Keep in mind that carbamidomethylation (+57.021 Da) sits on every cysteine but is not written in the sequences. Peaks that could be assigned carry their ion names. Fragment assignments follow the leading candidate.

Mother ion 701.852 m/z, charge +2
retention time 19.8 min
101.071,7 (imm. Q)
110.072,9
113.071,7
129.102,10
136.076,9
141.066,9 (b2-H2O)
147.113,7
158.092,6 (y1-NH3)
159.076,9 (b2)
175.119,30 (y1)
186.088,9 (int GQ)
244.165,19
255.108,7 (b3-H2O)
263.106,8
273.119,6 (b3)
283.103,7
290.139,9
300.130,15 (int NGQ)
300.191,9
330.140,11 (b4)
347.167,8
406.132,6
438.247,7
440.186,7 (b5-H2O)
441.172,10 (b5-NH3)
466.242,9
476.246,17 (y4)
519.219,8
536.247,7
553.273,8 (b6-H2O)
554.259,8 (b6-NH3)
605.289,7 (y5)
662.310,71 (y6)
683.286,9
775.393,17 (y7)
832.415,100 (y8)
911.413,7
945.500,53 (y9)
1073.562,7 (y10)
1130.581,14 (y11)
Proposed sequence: GTNGQLGIGESVDR (prob. 0.99)
PTMs: none | Monoisotopic mass: 1401.6848 Da | Share of listed intensity explained: 73% | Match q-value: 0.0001 | Taxon: Arabidopsis thaliana | Neutral mass: 1401.689 Da | Stretches of unproven order: G1-T2, S11-D13

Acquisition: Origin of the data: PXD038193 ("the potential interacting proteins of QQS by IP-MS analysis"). In terms of species, the sample is from Arabidopsis thaliana. The sample: material: anthers; time: flower stage 12-15; genotype: QQS overexpression (35S:QQS-Flag); extract: anti-FLAG immunoprecipitation. The proteins underwent trypsin digestion. Note that the data were acquired on LTQ with HCD fragmentation.